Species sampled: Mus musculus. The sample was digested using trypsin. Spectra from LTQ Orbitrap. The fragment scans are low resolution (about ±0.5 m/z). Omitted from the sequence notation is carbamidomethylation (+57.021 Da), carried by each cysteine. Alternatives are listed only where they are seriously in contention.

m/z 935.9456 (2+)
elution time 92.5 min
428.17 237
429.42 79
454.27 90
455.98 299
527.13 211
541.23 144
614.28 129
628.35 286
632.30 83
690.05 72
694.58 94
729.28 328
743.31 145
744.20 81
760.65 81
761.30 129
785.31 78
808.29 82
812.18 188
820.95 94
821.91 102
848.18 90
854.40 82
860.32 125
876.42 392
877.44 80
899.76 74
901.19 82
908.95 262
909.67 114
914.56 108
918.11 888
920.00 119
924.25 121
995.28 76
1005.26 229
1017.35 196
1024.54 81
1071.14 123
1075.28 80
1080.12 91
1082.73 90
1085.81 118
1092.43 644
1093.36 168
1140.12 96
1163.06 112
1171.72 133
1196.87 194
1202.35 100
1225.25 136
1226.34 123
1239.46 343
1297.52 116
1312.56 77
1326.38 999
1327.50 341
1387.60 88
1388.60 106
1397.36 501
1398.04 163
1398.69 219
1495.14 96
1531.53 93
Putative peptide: ETGWASFSEFTSSLSTK(+6.02) - 99%
Modified residues: a heavy SILAC label on K17
Formula: C77[13C]6H121N19O30
Monoisotopic mass: 1869.8728 Da
Intensity explained: 50%
Backbone bonds with an ion: 11 of 16
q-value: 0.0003
Organism: Mus musculus
Peaks accounted for: 454.27 [y(4)], 455.98 [b(4)-H2O], 527.13 [b(5)-H2O], 541.23 [y(5)], 614.28 [b(6)-H2O], 628.35 [y(6)], 632.30 [b(6)], 690.05 [y(13)-H2O²⁺], 729.28 [y(7)], 761.30 [b(7)-H2O], 820.95 [y(15)²⁺], 848.18 [b(8)-H2O], 876.42 [y(8)], 877.44 [y(8)+i], 995.28 [b(9)], 1005.26 [y(9)], 1092.43 [y(10)], 1093.36 [y(10)+i], 1239.46 [y(11)], 1312.56 [b(12)-H2O], 1326.38 [y(12)], 1327.50 [y(12)+i], 1397.36 [y(13)]